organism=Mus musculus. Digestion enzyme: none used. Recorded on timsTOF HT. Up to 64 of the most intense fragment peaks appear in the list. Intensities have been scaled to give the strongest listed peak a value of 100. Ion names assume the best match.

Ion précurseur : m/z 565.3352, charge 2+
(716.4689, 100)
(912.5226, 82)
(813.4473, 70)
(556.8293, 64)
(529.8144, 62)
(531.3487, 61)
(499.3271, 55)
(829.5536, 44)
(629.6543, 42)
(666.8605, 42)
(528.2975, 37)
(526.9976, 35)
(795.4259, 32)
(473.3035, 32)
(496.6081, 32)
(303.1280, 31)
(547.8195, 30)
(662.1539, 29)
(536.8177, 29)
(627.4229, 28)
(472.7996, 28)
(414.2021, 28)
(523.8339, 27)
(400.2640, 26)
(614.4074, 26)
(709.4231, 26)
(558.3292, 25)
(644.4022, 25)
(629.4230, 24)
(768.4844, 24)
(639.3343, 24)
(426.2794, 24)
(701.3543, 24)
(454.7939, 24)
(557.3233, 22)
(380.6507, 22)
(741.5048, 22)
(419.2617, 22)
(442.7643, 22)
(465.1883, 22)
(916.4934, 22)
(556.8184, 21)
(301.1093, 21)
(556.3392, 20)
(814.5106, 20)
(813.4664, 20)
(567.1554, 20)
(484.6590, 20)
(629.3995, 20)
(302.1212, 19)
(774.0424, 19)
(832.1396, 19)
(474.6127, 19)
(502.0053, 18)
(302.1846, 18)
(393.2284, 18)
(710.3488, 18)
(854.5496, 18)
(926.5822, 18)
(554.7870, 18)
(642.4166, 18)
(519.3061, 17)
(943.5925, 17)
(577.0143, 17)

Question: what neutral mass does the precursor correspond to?
Subtract 1.00728 from the m/z and multiply the result by 2: 1128.656 Da.

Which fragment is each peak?
531.3487 (y5), 716.4689 (y7), 829.5536 (y8), 943.5925 (y9), 536.8177 (y10++), 301.1093 (b3), 414.2021 (b4), 813.4473 (b8), 912.5226 (b9), 642.4166 (y6-NH3), 926.5822 (y9-NH3), 795.4259 (b8-H2O), 556.8184 (precursor-NH3++), 557.3233 (precursor-NH3++ isotope)

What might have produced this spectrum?
GENLGKTIVKA (0.99)